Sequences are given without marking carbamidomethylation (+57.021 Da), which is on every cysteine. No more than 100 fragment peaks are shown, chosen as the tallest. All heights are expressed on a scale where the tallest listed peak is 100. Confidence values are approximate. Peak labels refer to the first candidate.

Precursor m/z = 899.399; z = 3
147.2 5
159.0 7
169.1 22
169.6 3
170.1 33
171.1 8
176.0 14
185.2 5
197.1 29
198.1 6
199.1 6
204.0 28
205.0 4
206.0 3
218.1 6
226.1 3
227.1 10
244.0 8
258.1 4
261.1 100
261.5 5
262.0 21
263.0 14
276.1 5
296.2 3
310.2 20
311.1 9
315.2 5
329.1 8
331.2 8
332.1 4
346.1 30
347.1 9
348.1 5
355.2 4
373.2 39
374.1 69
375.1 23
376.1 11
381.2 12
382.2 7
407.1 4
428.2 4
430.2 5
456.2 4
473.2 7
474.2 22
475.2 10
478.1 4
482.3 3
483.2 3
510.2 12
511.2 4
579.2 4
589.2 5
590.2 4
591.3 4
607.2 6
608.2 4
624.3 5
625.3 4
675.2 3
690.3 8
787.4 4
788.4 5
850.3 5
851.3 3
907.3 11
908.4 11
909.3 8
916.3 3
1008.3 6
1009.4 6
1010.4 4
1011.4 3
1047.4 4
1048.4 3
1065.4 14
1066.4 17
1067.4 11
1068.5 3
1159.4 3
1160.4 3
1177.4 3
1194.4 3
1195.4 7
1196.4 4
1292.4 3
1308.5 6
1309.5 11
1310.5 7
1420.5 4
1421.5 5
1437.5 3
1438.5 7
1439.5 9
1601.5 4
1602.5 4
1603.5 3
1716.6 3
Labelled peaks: 147.2 -> y(1), 276.1 -> y(2), 373.2 -> y(3), 474.2 -> y(4), 589.2 -> y(5), 690.3 -> y(6), 850.3 -> y(7), 907.3 -> y(8), 1008.3 -> y(9), 1065.4 -> y(10), 1194.4 -> y(11), 1308.5 -> y(12), 1437.5 -> y(13), 204.0 -> b(1), 261.1 -> b(2), 374.1 -> b(3), 473.2 -> b(4), 258.1 -> y(2)-H2O, 355.2 -> y(3)-H2O, 1047.4 -> y(10)-H2O, 1177.4 -> y(11)-NH3, 176.0 -> a(1), 346.1 -> a(3), 375.1 -> b(3) isotope, 475.2 -> y(4) isotope, 851.3 -> y(7) isotope
Possible peptides: {"(+43.01)-CGLVPVLAENYENEGTGCTDTPEK": "90%"}
PTMs: carbamylation on the N-terminus | Elemental formula: C111H174N30O44S2 | Theoretical neutral mass: 2695.1742 Da | Cleavages seen: 17 of 23 | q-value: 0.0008 | Order taken from the database: P5-Y11

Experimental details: The enzyme used for digestion was trypsin. Fragmentation method: HCD. The fragment scans are low resolution (about ±0.5 m/z).